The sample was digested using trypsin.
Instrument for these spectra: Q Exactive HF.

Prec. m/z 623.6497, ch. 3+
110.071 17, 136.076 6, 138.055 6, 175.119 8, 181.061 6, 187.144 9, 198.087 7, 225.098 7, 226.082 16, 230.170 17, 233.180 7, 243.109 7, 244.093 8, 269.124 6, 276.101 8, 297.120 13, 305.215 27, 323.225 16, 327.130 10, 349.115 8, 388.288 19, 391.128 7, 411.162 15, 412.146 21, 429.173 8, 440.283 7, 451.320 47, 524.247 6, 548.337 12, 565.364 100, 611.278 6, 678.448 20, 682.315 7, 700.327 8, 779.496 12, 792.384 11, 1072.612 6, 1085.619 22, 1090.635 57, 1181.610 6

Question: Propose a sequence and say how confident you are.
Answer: QNADISAM[Oxidation]QDTINK[TMTpro]
How sure: confident, 99%
Close rivals: none

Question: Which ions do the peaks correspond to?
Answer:
- 451.32: y(1)
- 565.36: y(2)
- 678.45: y(3)
- 779.50: y(4)
- 243.11: b(2)
- 429.17: b(4)
- 700.33: b(7)
- 548.34: y(2)-NH3
- 225.10: b(2)-H2O
- 226.08: b(2)-NH3
- 297.12: b(3)-NH3
- 411.16: b(4)-H2O
- 412.15: b(4)-NH3
- 524.25: b(5)-H2O
- 611.28: b(6)-H2O
- 682.32: b(7)-H2O
- 244.09: int QD
- 276.10: int M[Oxidation]Q
- 391.13: int M[Oxidation]QD
- 305.22: intact tag

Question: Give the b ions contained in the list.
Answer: b2, b4 and b7.